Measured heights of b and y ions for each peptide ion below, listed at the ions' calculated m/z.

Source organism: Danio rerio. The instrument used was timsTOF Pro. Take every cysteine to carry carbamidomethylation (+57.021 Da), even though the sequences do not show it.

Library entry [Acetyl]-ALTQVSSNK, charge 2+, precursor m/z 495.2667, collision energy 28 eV
- 227.14:47.7 "b2"
- 261.16:15.6 "y2"
- 328.19:23.4 "b3"
- 348.19:52.3 "y3"
- 435.22:82.0 "y4"
- 456.25:7.0 "b4"
- 534.29:100.0 "y5"
- 555.31:10.2 "b5"
- 662.35:75.8 "y6"
- 763.39:75.8 "y7"
- 843.42:30.5 "b8"
- 876.48:26.6 "y8"

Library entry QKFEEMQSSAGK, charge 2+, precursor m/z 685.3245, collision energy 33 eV
- 204.13:16.7 "y2"
- 257.16:10.6 "b2"
- 275.17:25.6 "y3"
- 362.20:52.4 "y4"
- 404.23:22.5 "b3"
- 449.24:100.0 "y5"
- 533.27:15.9 "b4"
- 577.29:30.4 "y6"
- 662.31:24.7 "b5"
- 708.33:35.3 "y7"
- 793.35:10.1 "b6"
- 837.38:76.2 "y8"
- 921.41:4.0 "b7"
- 966.42:42.3 "y9"
- 1095.48:10.1 "b9"
- 1113.49:37.0 "y10"
- 1166.51:15.9 "b10"
- 1241.58:15.0 "y11"

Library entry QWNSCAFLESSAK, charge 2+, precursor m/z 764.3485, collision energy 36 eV
- 305.18:42.4 "y3"
- 315.15:35.6 "b2"
- 392.21:30.3 "y4"
- 429.19:40.2 "b3"
- 516.22:15.1 "b4"
- 521.26:100.0 "y5"
- 634.34:69.7 "y6"
- 676.25:19.7 "b5"
- 747.29:18.2 "b6"
- 781.41:57.6 "y7"
- 852.45:37.9 "y8"
- 1012.48:17.4 "y9"
- 1099.51:31.8 "y10"
- 1213.55:6.8 "y11"

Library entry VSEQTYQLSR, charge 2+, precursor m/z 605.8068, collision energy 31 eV
- 262.15:13.7 "y2"
- 316.15:7.9 "b3"
- 375.24:22.3 "y3"
- 444.21:13.5 "b4"
- 503.29:57.7 "y4"
- 545.26:10.0 "b5"
- 666.36:80.2 "y5"
- 708.32:9.1 "b6"
- 767.40:100.0 "y6"
- 836.38:2.9 "b7"
- 895.46:34.2 "y7"
- 949.46:2.8 "b8"
- 1024.51:24.6 "y8"
- 1111.54:9.0 "y9"

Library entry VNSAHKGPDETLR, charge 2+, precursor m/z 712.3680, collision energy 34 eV
- 214.12:18.9 "b2"
- 288.20:30.8 "y2"
- 301.15:21.1 "b3"
- 372.19:6.2 "b4"
- 389.25:22.0 "y3"
- 509.25:69.1 "b5"
- 518.29:25.1 "y4"
- 633.32:4.0 "y5"
- 637.34:40.5 "b6"
- 694.36:18.1 "b7"
- 730.37:37.5 "y6"
- 787.39:100.0 "y7"
- 791.42:12.8 "b8"
- 906.44:21.6 "b9"
- 915.49:27.3 "y8"
- 1035.49:20.3 "b10"
- 1052.55:20.7 "y9"
- 1123.59:16.3 "y10"

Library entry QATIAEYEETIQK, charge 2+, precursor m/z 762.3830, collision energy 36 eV
- 200.10:91.4 "b2"
- 275.17:51.7 "y2"
- 301.15:86.2 "b3"
- 388.26:36.2 "y3"
- 414.23:100.0 "b4"
- 485.27:19.0 "b5"
- 489.30:55.2 "y4"
- 614.31:91.4 "b6"
- 618.35:72.4 "y5"
- 747.39:20.7 "y6"
- 906.42:17.2 "b8"
- 910.45:51.7 "y7"
- 1039.49:34.5 "y8"
- 1110.53:87.9 "y9"
- 1223.62:44.8 "y10"
- 1324.66:19.0 "y11"

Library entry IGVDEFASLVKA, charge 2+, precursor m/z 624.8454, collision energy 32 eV
- 218.15:91.2 "y2"
- 317.22:93.0 "y3"
- 385.21:82.5 "b4"
- 430.30:87.7 "y4"
- 517.33:87.7 "y5"
- 588.37:61.4 "y6"
- 661.32:40.4 "b6"
- 732.36:15.8 "b7"
- 735.44:15.8 "y7"
- 819.39:54.4 "b8"
- 864.48:71.9 "y8"
- 932.47:73.7 "b9"
- 979.51:100.0 "y9"
- 1031.54:15.8 "b10"
- 1078.58:43.8 "y10"
- 1135.60:19.3 "y11"

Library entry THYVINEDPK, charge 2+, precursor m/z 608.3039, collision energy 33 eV
- 239.11:40.1 "b2"
- 244.17:63.1 "y2"
- 359.19:16.6 "y3"
- 402.18:100.0 "b3"
- 488.24:8.0 "y4"
- 501.25:50.4 "b4"
- 602.28:25.9 "y5"
- 614.33:16.1 "b5"
- 715.36:35.0 "y6"
- 728.37:5.8 "b6"
- 814.43:3.0 "y7"
- 857.42:8.4 "b7"
- 972.44:38.6 "b8"
- 977.49:65.8 "y8"
- 1069.49:0.4 "b9"
- 1114.55:1.4 "y9"

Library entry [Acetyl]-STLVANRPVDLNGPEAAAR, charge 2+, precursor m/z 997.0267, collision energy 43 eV
- 344.18:100.0 "b3"
- 388.23:54.9 "y4"
- 443.25:60.8 "b4"
- 614.33:21.6 "y6"
- 671.35:19.6 "y7"
- 784.43:19.6 "b7"
- 785.39:37.3 "y8"
- 898.47:39.2 "y9"
- 980.55:17.7 "b9"
- 1013.50:70.6 "y10"
- 1095.58:90.2 "b10"
- 1209.62:100.0 "y12"
- 1322.71:17.7 "b12"
- 1379.73:49.0 "b13"

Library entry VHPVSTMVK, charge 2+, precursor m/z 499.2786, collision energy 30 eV
- 237.13:41.4 "b2"
- 246.18:42.0 "y2"
- 334.19:34.4 "b3"
- 377.22:35.0 "y3"
- 433.26:6.4 "b4"
- 478.27:38.8 "y4"
- 520.29:5.7 "b5"
- 565.30:51.0 "y5"
- 621.34:24.8 "b6"
- 664.37:8.3 "y6"
- 752.38:14.6 "b7"
- 761.42:100.0 "y7"
- 851.44:33.8 "b8"
- 898.48:28.0 "y8"

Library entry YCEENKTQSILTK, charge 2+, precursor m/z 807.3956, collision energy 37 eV
- 248.16:47.1 "y2"
- 324.10:46.3 "b2"
- 361.24:100.0 "y3"
- 453.14:29.8 "b3"
- 474.33:28.9 "y4"
- 561.36:7.4 "y5"
- 582.19:17.4 "b4"
- 689.42:24.8 "y6"
- 696.23:22.3 "b5"
- 790.47:43.0 "y7"
- 824.32:8.3 "b6"
- 918.56:19.0 "y8"
- 1053.43:12.4 "b8"
- 1140.46:16.5 "b9"
- 1161.65:15.7 "y10"
- 1253.55:19.8 "b10"
- 1366.63:10.7 "b11"

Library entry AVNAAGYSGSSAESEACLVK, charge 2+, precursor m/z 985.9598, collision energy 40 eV
- 246.18:45.4 "y2"
- 285.16:10.3 "b3"
- 356.19:34.0 "b4"
- 359.27:51.6 "y3"
- 427.23:58.7 "b5"
- 484.25:66.0 "b6"
- 519.30:12.4 "y4"
- 590.33:18.6 "y5"
- 647.31:48.5 "b7"
- 734.35:66.0 "b8"
- 791.37:100.0 "b9"
- 806.41:34.0 "y7"
- 878.40:43.3 "b10"
- 935.45:25.8 "y8"
- 965.43:9.3 "b11"
- 1006.49:12.4 "y9"
- 1036.47:36.1 "b12"
- 1093.52:38.1 "y10"
- 1165.51:40.2 "b13"
- 1180.55:22.7 "y11"
- 1237.57:26.8 "y12"
- 1324.60:45.4 "y13"
- 1452.62:21.7 "b16"
- 1487.67:10.3 "y14"
- 1544.69:21.7 "y15"

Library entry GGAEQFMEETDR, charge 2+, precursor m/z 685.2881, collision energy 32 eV
- 186.09:44.2 "b3"
- 290.15:50.5 "y2"
- 315.13:57.9 "b4"
- 391.19:63.1 "y3"
- 443.19:20.0 "b5"
- 520.24:100.0 "y4"
- 590.26:9.5 "b6"
- 649.28:54.7 "y5"
- 780.32:34.7 "y6"
- 850.34:9.5 "b8"
- 927.39:65.3 "y7"
- 1055.45:9.5 "y8"
- 1080.43:11.6 "b10"
- 1184.49:20.0 "y9"

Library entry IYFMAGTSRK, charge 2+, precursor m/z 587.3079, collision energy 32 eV
- 277.15:63.5 "b2"
- 424.22:28.1 "b3"
- 491.29:23.4 "y4"
- 548.32:28.1 "y5"
- 555.26:12.0 "b4"
- 619.35:100.0 "y6"
- 626.30:21.6 "b5"
- 750.39:46.7 "y7"
- 897.46:56.3 "y8"
- 1060.52:28.1 "y9"